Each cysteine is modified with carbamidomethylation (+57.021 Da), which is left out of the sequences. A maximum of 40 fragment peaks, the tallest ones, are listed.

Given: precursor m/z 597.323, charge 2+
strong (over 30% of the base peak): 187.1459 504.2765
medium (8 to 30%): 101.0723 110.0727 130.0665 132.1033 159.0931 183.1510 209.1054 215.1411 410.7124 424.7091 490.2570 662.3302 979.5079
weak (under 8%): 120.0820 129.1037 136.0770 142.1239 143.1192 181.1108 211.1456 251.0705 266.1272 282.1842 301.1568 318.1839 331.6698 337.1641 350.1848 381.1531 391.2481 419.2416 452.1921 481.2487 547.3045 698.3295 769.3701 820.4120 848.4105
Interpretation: TLPIAHQDWL [99%]
Mods: none | Chemical formula: C56H84N14O15 | Monoisotopic mass: 1192.6241 Da | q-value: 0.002 | Neutral mass: 1192.631 Da | Specificity: one end was not made by the enzyme
What each peak is: {"y1": 132.1033, "y2": 318.1839, "y5": 698.3295, "y6": 769.3701, "y8": 979.5079, "y8^2": 490.2570, "b2": 215.1411, "y8-H2O^2": 481.2487, "a2": 187.1459, "int. AH-CO": 181.1108, "int. LP-CO": 183.1510, "int. AH": 209.1054, "int. LP": 211.1456, "int. HQ": 266.1272, "int. PIA": 282.1842, "int. AHQ": 337.1641, "int. HQD": 381.1531, "int. PIAH": 419.2416, "int. AHQD": 452.1921, "int. PIAHQ": 547.3045, "int. PIAHQD": 662.3302, "immonium Q": 101.0723, "immonium H": 110.0727, "immonium W": 159.0931}

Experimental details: Source species: Oryctolagus sp. 'Rabbit_OD'. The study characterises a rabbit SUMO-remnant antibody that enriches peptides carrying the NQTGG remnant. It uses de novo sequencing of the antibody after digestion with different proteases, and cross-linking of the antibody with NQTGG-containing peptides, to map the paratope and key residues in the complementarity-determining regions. Recorded for this sample: material: purified SUMO-remnant antibody; treatment: cross-linked with NQTGG peptide (DSS). Enzyme used for proteolysis: chymotrypsin.